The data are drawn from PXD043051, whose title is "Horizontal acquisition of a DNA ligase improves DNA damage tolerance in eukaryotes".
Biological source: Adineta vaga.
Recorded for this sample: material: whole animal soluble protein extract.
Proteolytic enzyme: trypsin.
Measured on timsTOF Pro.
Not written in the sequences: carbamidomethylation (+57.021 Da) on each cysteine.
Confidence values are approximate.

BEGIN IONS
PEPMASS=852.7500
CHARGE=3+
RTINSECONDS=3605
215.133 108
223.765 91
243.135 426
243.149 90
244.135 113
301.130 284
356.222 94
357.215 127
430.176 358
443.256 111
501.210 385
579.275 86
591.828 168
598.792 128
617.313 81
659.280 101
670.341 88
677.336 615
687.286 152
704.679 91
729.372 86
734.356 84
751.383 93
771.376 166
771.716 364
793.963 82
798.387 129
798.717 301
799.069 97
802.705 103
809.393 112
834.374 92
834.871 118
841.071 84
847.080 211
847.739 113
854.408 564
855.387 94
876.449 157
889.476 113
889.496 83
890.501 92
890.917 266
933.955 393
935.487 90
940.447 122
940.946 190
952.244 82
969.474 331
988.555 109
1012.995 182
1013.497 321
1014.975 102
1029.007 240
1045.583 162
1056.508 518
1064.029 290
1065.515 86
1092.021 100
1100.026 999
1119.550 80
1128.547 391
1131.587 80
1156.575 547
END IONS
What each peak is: 677.34 (y7), 889.50 (y9), 988.56 (y10), 1045.58 (y11), 591.83 (y12++), 935.49 (y18++), 1064.03 (y20++), 1128.55 (y21++), 798.39 (y22+++), 301.13 (b2), 430.18 (b3), 501.21 (b4), 687.29 (b5), 1056.51 (b8), 834.37 (b14++), 890.92 (b15++), 940.45 (b16++), 1119.55 (b20++), 847.08 (precursor-NH3+++), 798.72 (y22+++ 13C), 834.87 (b14++ 13C), 890.50 (y9 13C), 940.95 (b16++ 13C)
Top candidate: YHEAWQQLCSAHGVLVPGGFGSR
Match confidence: 0.50
Alternative assignments: YHEAWQQLCSAHGVIVPGGFGSR (prob. 0.50)
Leucine and isoleucine cannot be told apart here.